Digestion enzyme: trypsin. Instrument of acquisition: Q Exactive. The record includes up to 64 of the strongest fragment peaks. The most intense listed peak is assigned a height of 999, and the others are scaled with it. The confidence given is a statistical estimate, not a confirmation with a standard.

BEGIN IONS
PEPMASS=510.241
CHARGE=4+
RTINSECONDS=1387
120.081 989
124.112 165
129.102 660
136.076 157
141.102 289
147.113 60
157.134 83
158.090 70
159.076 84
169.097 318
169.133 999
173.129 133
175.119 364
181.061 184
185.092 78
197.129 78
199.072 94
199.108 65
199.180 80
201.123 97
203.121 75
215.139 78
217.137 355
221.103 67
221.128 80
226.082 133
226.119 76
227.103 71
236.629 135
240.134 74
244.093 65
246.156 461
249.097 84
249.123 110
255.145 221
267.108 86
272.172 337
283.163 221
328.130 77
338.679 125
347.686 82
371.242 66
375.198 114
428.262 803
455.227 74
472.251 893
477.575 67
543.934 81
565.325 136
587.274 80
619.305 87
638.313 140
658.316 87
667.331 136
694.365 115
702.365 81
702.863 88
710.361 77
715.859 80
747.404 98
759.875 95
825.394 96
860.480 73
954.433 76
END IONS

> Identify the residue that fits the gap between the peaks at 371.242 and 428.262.
Gap 57.020: glycine (G), residue mass 57.021.

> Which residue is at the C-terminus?
R, arginine.

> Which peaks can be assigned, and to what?
mz,ion
175.119,y1
272.172,y2
371.242,y3
428.262,y4
565.325,y5
283.163,y5^2
694.365,y6
347.686,y6^2
638.313,y10^2
702.365,y11^2
759.875,y12^2
244.093,b2
158.090,y1-NH3
255.145,y2-NH3
338.679,y6-H2O^2
226.082,b2-H2O
120.081,F immonium
136.076,Y immonium
702.863,y11^2 isotope

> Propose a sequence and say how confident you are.
* ENFEDKFRYDEHGVPR, 0.99
Apparently also in the isolation window: LMPALEKNHDNLADPEAR [z=4] - y2 246.156, y3 375.198, y4 472.251, y5 587.274, y6 658.316